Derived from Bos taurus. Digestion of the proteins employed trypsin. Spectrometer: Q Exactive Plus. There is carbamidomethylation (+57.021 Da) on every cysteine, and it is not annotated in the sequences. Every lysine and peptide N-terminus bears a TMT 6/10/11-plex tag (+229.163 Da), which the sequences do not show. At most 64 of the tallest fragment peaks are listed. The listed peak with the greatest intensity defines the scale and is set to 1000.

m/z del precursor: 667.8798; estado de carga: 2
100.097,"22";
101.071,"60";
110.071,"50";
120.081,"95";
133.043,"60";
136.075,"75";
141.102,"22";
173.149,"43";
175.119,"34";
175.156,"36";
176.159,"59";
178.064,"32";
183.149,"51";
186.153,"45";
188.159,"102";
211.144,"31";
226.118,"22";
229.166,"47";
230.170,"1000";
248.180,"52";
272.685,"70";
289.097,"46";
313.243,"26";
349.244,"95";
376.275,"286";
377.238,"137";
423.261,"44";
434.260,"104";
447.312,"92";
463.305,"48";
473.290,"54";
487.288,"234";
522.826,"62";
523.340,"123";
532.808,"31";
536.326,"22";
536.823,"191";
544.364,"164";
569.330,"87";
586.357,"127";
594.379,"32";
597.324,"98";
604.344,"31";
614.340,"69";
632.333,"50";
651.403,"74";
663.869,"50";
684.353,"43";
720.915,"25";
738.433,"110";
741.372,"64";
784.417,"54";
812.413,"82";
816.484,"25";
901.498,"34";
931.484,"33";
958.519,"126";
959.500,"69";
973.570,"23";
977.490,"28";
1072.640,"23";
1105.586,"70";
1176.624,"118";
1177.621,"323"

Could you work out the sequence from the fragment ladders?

For precursor m/z 667.8798 and charge 2+: neutral mass 1333.745 Da.

y series (read from the C-terminus; start 19.018, water plus a proton):
y1 376.275: +357.257 = K(+229.16)
y2 523.340: +147.065 = F
y3 594.379: +71.039 = A
y4 651.403: +57.024 = G
y5 738.433: +87.030 = S
y6 901.498: +163.065 = Y
y7 958.519: +57.021 = G
From the last y ion up to MH+: 376.23 = F with the terminal +229.16

b-ion ladder, read starting at the N-terminus, from a single proton (1.007):
b1 377.238: +376.231 = F with the terminal +229.16
b2 434.260: +57.022 = G
b3 597.324: +163.064 = Y
b4 684.353: +87.029 = S
b5 741.372: +57.019 = G
b6 812.413: +71.041 = A
Spacing between the final b ion and MH+ minus water: 504.33 = a gap that fits F + K(+229.16) (order open)

The sequence assigned to this spectrum is FGYSGAFK, and its computed mass is 1333.744 Da.

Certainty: 99%
Annotation: {"120.08": "imm F", "136.08": "imm Y", "230.17": "whole tag", "349.24": "a1", "376.28": "y1", "377.24": "b1", "434.26": "b2", "523.34": "y2", "569.33": "a3", "594.38": "y3", "597.32": "b3", "651.40": "y4", "684.35": "b4", "738.43": "y5", "741.37": "b5", "784.42": "a6", "812.41": "b6", "901.50": "y6", "958.52": "y7"}